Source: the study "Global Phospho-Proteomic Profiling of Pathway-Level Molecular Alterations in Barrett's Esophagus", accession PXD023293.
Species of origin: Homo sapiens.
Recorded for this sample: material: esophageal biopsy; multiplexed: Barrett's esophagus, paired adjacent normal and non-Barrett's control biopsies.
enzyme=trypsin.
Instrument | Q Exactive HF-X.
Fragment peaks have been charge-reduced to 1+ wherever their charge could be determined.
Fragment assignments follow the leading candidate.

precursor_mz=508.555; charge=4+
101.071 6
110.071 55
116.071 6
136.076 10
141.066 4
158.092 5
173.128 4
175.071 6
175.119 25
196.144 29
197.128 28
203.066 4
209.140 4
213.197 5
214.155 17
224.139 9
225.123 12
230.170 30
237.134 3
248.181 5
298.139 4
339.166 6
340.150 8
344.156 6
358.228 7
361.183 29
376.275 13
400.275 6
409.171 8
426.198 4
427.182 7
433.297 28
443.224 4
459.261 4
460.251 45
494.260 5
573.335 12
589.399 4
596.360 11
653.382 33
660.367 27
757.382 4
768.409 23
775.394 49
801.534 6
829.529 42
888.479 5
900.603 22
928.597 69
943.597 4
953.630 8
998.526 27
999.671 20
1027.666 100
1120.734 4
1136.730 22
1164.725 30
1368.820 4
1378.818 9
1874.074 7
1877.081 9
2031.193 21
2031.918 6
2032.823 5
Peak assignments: 376.275 [y(1)+ +K(tmt)], 433.297 [y(2)+ +G], 596.360 [y(3)+ +Y], 653.382 [y(4)+ +G], 768.409 [y(5)+ +N(deam)], 358.228 [b(1)+ +(tmt)-Q], 829.529 [b(3)+ +NK(tmt)], 928.597 [b(4)+ +V], 1027.666 [b(5)+ +V], 1164.725 [b(6)+ +H], 1378.818 [b(8)+ +VN(deam)], 494.260 [y(7)-NH3++], 801.534 [a(3)+], 900.603 [a(4)+], 999.671 [a(5)+], 1136.730 [a(6)+], 2031.193 [parent+], 209.140 [int(VH-CO)], 237.134 [int(VH)], 101.071 [imm. Q], 110.071 [imm. H], 136.076 [imm. Y], 230.170 [cleaved tag]
Proposed sequence: (tmt)-QNK(tmt)VVHVN(deam)GYGK(tmt)
Confidence: very strong
Other contenders: none close
PTMs: a TMT 6/10/11-plex tag on the N-terminus, a TMT 6/10/11-plex tag on K3, deamidation on N8 and a TMT 6/10/11-plex tag on K12
Molecular formula: C83[13C]12H154N21[15N]3O24
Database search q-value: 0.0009
Source protein: Dihydrolipoyl dehydrogenase, mitochondrial (DLD, P09622)
Observed mass: 2030.191 Da
Stretches of unproven order: N2-K3